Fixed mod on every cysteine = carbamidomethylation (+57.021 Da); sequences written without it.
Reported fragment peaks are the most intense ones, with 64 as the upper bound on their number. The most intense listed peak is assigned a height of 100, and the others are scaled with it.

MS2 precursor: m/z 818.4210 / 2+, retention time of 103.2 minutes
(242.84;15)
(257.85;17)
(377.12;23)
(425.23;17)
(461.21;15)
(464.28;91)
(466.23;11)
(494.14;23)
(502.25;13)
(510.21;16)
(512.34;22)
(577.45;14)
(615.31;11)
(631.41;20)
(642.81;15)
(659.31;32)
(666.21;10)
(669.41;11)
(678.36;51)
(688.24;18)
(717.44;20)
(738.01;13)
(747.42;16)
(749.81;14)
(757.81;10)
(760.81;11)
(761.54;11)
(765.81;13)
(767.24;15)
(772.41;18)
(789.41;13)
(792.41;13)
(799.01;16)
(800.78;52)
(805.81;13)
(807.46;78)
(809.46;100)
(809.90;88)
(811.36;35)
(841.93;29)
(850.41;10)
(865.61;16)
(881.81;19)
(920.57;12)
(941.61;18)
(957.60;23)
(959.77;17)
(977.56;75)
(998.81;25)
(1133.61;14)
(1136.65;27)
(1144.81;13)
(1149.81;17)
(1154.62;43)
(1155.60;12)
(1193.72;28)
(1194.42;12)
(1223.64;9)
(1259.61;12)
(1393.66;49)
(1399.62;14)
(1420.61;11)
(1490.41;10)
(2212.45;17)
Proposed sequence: IESLSEGIETISTEK
Confidence: 0.99
Molecular formula: C69H118N16O29; Calculated mass: 1634.8251 Da; Precursor mass error: +1.5 ppm; Bond coverage: 9 of 14; Taxon: Desulfonema magnum; Stretches of unproven order: I1-E2, S3-L4, S5-E6, T13-K15
Fragment matches: 377.12 (y3) | 425.23 (b4-H2O) | 464.28 (y4) | 502.25 (a5) | 512.34 (b5-H2O) | 577.45 (y5) | 631.41 (a6) | 659.31 (b6) | 678.36 (y6) | 789.41 (y7-H2O) | 807.46 (y7) | 809.46 (precursor-H2O 2+) | 811.36 (b8-H2O) | 920.57 (y8) | 977.56 (y9) | 1154.62 (b11-H2O) | 1155.60 (b11-H2O isotope) | 1193.72 (y11) | 1259.61 (b12) | 1393.66 (y13)

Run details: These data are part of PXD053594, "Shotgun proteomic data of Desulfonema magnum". Sample source (organism): Desulfonema magnum str. Montpellier. Recorded for this sample: material: cells; medium: 3-phenylpropanoate; extract: whole-cell lysate, in-solution tryptic digest (shotgun). The proteins underwent trypsin digestion. Measured on Bruker Daltonics amaZon series. MS2 resolution: low (0.5 m/z tolerance).